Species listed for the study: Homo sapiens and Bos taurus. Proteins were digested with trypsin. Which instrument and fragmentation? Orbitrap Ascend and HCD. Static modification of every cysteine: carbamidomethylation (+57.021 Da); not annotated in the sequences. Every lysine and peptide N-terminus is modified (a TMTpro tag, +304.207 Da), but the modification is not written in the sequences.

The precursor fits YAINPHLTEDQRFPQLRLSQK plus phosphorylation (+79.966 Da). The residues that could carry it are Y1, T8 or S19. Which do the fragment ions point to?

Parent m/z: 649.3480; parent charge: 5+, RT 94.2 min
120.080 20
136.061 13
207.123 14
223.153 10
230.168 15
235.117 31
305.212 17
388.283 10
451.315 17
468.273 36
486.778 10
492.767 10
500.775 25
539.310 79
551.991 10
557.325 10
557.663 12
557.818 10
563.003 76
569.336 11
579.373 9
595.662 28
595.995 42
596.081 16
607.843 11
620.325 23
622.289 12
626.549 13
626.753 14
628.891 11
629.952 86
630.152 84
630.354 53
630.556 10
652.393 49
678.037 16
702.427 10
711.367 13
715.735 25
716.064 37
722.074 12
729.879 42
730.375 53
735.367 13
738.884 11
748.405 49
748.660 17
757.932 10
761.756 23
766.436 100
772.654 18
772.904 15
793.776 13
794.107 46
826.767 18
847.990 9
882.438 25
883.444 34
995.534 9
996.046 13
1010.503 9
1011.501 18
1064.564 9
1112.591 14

Ion evidence (y11+++ at 595.662, b8++ at 607.843 and b10++ at 729.879) fits S19, not T8. Placement on S19 fits b2 at 539.310, b3 at 652.393 and b4 at 766.436; placement on Y1 does not. S19 bears the modification, and the peptide is YAINPHLTEDQRFPQLRLS(ph)QK.

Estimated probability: 0.98
Fragment matches:
* 120.08 = F immonium
* 305.21 = whole tag
* 451.32 = y1
* 468.27 = b1
* 500.78 = b6++
* 539.31 = b2
* 579.37 = y2
* 595.66 = y11+++
* 596.00 = y11+++ iso1
* 607.84 = b8++
* 652.39 = b3
* 729.88 = b10++
* 730.38 = b10++ iso1
* 766.44 = b4